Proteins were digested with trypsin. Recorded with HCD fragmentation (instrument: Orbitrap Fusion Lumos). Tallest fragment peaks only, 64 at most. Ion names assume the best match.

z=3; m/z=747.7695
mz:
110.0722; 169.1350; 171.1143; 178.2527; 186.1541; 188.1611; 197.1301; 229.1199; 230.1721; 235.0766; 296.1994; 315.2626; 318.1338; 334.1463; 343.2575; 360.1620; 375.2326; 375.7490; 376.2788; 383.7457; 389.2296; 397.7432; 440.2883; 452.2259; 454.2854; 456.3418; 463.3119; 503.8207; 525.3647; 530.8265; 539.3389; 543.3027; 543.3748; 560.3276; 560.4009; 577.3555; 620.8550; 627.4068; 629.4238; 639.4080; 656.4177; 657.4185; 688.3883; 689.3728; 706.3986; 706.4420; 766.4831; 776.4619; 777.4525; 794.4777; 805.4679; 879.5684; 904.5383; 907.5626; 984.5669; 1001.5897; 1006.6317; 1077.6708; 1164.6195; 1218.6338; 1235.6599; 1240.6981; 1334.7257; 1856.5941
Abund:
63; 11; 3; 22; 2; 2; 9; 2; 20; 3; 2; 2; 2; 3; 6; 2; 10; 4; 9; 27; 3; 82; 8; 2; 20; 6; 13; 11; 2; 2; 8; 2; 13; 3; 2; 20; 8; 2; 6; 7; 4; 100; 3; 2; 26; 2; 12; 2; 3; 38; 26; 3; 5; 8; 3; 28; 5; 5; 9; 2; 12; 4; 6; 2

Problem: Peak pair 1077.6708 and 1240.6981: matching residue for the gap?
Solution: Measured gap 163.0273 versus residue mass 163.0303: a match to methionine (M) with dioxidation.

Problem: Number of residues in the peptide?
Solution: 16 amino acid residues.

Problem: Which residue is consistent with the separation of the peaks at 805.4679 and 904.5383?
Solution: The distance between the peaks is 99.0704, which fits the residue mass of valine (V), 99.0684.

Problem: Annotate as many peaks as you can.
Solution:
376.2788 y1
463.3119 y2
577.3555 y3
706.3986 y4
805.4679 y5
904.5383 y6
1001.5897 y7
1164.6195 y8
1235.6599 y9
1334.7257 y10
343.2575 b1
456.3418 b2
543.3748 b3
657.4185 b4
794.4777 b5
397.7432 b5(2+)
907.5626 b6
454.2854 b6(2+)
1006.6317 b7
503.8207 b7(2+)
1077.6708 b8
539.3389 b8(2+)
1240.6981 b9
620.8550 b9(2+)
560.3276 y3-NH3
688.3883 y4-H2O
689.3728 y4-NH3
984.5669 y7-NH3
1218.6338 y9-NH3
525.3647 b3-H2O
639.4080 b4-H2O
776.4619 b5-H2O
777.4525 b5-NH3
389.2296 b5-NH3(2+)
530.8265 b8-NH3(2+)
315.2626 a1
629.4238 a4
766.4831 a5
879.5684 a6
169.1350 int PV-CO
171.1143 int VA
197.1301 int PV
229.1199 int VE
235.0766 int AM[Dioxidation]
296.1994 int PVV
334.1463 int VAM[Dioxidation]
360.1620 int M[Dioxidation]PV
452.2259 int LSNH
110.0722 Imm-H
230.1721 whole tag

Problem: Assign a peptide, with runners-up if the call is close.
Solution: [TMT6plex]-LLSNHIVAM[Dioxidation]PVVENSK[TMT6plex] (probable)

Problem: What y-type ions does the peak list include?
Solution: y1, y2, y3, y4, y5, y6, y7, y8, y9 and y10.

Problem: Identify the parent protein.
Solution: Putative signal transduction protein with CBS domains (Dhaf_2578, B8FV96), residues 92 to 107.

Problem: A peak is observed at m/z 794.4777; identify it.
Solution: For m/z 794.4777, the assignment is b5: the first 5 residues (LLSNH), charge 1+.

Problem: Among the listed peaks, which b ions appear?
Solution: b1, b2, b3, b4, b5, b6, b7, b8 and b9.